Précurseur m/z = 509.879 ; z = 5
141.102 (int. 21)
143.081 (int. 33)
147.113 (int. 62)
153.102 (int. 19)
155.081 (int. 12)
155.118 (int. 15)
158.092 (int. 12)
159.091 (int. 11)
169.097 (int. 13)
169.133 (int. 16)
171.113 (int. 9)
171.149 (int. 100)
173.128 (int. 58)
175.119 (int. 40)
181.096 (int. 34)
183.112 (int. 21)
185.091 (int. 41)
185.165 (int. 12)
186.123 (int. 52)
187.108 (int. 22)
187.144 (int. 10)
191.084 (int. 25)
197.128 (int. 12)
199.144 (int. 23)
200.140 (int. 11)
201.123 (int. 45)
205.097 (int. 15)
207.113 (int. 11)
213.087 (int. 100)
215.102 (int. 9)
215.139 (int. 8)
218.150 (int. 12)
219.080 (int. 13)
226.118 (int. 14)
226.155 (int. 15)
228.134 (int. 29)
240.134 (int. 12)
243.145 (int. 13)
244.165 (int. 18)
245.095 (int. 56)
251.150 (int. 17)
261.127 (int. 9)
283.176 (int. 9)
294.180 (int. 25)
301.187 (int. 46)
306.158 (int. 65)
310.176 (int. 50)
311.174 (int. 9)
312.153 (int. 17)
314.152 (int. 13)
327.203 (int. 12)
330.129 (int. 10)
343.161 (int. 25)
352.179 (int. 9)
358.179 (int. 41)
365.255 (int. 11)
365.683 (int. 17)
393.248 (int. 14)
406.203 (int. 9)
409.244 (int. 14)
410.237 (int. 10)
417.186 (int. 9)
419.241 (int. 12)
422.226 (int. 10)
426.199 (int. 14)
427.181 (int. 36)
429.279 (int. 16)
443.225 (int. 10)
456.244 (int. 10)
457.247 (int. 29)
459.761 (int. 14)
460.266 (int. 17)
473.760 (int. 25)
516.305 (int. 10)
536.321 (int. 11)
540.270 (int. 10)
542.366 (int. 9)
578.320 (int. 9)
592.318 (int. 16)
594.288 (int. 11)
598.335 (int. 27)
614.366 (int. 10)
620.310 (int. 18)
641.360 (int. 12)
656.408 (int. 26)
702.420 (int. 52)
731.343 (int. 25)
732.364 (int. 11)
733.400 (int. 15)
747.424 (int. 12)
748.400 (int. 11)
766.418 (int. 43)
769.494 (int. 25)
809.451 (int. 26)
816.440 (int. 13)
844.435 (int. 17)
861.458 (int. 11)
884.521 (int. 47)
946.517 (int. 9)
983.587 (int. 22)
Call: VVQGKEPAHLMSLFGGKPM[+15.9949]IVYK (probable, 90%)
Intensity explained: 20%
Bond coverage: 10 of 22
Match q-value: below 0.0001
Source protein: Gelsolin (GSN, Q28372)
Protein positions: 475-497
Species: Equus caballus
Residues whose order the peaks leave open: G4-E6, P7-A8, L10-L13, F14-K17, P18-I20
Peak assignments: 147.113: y1+; 310.176: y2+; 409.244: y3+; 766.418: y6+; 578.320: y10++; 199.144: b2+; 327.203: b3+; 641.360: b6+; 809.451: b8+; 946.517: b9+; 473.760: b9++; 702.420: y6-CH4SO+; 171.149: a2+

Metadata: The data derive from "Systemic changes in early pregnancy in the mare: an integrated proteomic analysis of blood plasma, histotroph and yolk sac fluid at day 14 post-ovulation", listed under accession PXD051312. Sample source (organism): Equus caballus. Protein cleavage by trypsin. Fragmentation | HCD.